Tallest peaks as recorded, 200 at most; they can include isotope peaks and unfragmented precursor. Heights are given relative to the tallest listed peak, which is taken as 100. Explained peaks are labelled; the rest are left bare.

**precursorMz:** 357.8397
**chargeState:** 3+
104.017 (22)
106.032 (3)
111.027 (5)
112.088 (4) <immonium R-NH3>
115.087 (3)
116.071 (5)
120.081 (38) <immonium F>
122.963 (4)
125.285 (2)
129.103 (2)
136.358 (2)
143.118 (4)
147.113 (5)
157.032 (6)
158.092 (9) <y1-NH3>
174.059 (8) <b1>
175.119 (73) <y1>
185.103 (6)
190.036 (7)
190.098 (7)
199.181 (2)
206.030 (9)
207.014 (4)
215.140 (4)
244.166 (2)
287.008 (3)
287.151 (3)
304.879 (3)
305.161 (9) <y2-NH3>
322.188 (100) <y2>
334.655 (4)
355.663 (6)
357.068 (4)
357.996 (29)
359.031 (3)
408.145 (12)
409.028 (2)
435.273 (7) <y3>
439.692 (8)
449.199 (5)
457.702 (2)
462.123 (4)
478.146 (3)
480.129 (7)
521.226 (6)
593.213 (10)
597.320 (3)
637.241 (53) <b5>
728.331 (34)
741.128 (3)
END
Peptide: (ac)-MYGWGIFR
Probability correct: 0.80
Observed mass: 1070.497 Da

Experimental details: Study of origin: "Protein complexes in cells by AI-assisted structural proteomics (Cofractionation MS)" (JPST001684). Taxonomy: Bacillus subtilis subsp. subtilis str. 168. Sample details: strain: 168. Proteins were cut into peptides with trypsin. Mass spectrometer used: Q Exactive.